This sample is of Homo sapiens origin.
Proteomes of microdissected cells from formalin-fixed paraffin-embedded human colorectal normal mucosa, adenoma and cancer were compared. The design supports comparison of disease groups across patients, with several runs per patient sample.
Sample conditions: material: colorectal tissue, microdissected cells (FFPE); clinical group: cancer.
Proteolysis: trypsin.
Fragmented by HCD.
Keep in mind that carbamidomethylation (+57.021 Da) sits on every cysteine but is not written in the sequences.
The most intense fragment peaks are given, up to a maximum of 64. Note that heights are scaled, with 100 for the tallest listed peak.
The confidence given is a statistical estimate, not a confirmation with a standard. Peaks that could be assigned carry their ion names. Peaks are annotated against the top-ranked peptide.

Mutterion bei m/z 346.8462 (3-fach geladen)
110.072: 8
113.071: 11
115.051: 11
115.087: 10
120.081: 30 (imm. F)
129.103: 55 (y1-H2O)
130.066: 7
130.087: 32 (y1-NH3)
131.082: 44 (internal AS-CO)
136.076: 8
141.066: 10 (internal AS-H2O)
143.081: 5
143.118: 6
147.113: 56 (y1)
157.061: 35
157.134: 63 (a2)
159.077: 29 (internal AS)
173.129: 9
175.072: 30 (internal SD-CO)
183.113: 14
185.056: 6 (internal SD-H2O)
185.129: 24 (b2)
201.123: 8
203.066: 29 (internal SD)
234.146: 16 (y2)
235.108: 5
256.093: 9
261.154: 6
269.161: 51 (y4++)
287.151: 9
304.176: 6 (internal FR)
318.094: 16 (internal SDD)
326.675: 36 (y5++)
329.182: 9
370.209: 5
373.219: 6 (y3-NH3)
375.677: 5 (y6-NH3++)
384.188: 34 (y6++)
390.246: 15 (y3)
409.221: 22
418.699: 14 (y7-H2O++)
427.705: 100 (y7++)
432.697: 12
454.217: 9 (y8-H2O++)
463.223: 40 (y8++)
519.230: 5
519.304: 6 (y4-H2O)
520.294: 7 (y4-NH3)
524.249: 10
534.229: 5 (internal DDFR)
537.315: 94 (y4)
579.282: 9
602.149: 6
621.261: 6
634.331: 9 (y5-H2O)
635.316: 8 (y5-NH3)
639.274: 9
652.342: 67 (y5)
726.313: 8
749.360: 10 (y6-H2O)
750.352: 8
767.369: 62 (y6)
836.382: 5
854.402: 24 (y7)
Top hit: LASDDFRSK 0.99
Chemical formula: C44H71N13O16 | Monoisotopic mass: 1037.5142 Da | Bond coverage: 8 of 8 | Organism: Homo sapiens